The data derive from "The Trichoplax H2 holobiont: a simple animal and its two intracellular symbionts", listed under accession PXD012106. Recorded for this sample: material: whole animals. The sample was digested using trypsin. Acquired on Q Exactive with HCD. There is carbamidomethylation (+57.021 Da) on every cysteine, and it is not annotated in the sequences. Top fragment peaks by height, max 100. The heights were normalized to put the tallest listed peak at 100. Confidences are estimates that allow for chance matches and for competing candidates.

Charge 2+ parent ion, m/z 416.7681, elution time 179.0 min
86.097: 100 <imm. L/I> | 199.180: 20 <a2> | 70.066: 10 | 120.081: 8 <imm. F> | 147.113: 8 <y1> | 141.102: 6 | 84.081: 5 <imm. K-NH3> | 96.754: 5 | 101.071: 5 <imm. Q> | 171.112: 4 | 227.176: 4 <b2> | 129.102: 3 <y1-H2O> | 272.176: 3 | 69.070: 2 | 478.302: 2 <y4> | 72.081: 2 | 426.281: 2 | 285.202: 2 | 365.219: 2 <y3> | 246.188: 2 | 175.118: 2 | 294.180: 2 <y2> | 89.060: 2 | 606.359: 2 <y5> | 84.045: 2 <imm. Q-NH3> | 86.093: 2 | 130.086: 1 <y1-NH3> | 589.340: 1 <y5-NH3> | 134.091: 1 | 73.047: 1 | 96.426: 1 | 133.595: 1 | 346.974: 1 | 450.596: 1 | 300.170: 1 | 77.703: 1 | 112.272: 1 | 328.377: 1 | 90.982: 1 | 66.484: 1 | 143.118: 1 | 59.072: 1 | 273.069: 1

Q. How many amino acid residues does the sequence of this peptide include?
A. 7 residues.

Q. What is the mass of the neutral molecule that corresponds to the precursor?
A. It is 831.522 Da, since (m/z − 1.00728) × 2 gives that value.

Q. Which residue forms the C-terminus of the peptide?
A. Lysine, i.e. K.

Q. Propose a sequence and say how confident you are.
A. ILQIAFK
P(correct): 0.98